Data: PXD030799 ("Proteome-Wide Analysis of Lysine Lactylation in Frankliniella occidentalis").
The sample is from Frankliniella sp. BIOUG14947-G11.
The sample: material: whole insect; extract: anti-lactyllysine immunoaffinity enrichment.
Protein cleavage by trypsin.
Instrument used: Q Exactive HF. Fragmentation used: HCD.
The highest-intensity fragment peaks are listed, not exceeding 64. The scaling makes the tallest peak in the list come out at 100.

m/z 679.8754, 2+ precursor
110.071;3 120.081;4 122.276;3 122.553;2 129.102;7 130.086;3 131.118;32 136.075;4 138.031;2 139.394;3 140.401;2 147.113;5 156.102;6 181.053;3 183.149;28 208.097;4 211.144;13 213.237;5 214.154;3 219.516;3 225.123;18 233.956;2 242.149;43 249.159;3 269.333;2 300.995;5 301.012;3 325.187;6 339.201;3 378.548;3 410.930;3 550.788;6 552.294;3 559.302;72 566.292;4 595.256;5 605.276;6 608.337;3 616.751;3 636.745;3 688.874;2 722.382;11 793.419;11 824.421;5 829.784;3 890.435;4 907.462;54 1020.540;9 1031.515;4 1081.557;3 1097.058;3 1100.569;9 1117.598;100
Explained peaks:
y(1)+ +K	147.113
y(4)+ +K(lac)NF	608.337
y(5)+ +N	722.382
y(6)+ +A	793.419
y(7)+ +N	907.462
y(8)+ +I	1020.540
y(9)+ +P	1117.598
y(9)++	559.302
b(2)+ +LQ	242.149
b(3)+ +P	339.201
y(1)-H2O+	129.102
y(1)-NH3+	130.086
y(7)-NH3+	890.435
y(9)-NH3+	1100.569
y(9)-NH3++	550.788
b(2)-NH3+	225.123
a(2)+	214.154
internal PI-CO	183.149
internal PI	211.144
internal PIN	325.187
immonium F	120.081
Match: LQPINANK(lac)NFK
Probability correct: 90%
Chemical formula: C61H99N17O18
Calculated monoisotopic mass: 1357.7354 Da
Matched intensity: 75%
Cleavages seen: 7 of 10
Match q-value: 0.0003
Neutral mass: 1357.736 Da
Order taken from the database: L1-Q2, K8-F10